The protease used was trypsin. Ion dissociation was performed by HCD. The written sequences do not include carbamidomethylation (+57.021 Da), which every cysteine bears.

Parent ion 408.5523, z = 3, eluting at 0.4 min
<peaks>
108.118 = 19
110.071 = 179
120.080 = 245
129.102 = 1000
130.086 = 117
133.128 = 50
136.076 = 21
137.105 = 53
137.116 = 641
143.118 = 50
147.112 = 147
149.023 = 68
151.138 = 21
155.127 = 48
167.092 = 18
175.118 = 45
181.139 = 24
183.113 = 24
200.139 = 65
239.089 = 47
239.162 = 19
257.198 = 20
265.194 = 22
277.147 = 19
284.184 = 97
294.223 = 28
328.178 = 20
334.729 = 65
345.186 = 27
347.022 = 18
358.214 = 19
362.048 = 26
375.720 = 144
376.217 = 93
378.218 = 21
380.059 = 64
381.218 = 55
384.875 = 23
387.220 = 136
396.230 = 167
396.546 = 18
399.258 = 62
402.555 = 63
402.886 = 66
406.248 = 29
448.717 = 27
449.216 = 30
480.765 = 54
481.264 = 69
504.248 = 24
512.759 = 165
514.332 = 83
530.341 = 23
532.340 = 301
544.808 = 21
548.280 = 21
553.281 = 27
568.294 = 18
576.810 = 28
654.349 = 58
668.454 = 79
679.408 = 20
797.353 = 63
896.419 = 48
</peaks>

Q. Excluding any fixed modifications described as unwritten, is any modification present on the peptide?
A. Modified: yes (oxidation on M7).

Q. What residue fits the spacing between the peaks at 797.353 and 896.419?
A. Taking the difference yields 99.066, in agreement with valine (V), residue mass 99.068.

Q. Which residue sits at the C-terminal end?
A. Lysine, K.

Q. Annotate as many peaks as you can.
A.
129.102 → y1-H2O+
130.086 → y1-NH3+
147.112 → y1+
183.113 → b2-NH3+
200.139 → b2+
257.198 → y2-H2O+
277.147 → y4++
384.875 → y9+++
387.220 → precursor-CH4SO+++
402.555 → precursor-H2O+++
402.886 → precursor-NH3+++
406.248 → y3+
448.717 → y7++
449.216 → y7++ iso1
480.765 → y8-CH4SO++
504.248 → y8-NH3++
512.759 → y8++
544.808 → y9-CH4SO++
553.281 → y4+
568.294 → y9-NH3++
576.810 → y9++
654.349 → b6-NH3+
797.353 → y6+
896.419 → y7+

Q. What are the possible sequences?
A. AKKVEDM[+15.9949]MKK
Confidence in the match: 95%